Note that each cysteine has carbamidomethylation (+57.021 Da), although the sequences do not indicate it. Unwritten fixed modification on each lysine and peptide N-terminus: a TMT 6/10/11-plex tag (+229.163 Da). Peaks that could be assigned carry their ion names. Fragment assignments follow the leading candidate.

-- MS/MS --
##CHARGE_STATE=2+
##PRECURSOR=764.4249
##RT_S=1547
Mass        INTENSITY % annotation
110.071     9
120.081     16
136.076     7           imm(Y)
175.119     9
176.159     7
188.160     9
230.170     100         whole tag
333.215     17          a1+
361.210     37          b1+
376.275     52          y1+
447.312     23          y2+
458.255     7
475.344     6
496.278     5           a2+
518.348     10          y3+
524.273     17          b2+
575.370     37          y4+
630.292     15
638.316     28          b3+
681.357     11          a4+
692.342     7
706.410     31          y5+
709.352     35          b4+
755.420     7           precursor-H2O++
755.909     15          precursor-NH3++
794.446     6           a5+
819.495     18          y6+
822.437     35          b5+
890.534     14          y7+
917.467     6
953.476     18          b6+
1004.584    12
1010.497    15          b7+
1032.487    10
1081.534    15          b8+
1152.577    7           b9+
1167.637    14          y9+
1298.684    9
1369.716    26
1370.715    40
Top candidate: MYNALMGAAK
Estimated confidence: high
Other candidates: none in contention
Theoretical neutral mass: 1526.8355 Da
Explained intensity: 75%
Cleavages seen: 9 of 9
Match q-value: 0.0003
Neutral mass: 1526.835 Da

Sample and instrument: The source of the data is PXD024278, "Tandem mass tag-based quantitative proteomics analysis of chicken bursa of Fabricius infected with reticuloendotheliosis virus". The analysed material came from Gallus gallus. Sample conditions: strain: specific-pathogen-free chicken; material: bursa of Fabricius; fraction: 5. Proteins were cut into peptides with trypsin. Instrument: Q Exactive Plus; fragmentation: HCD.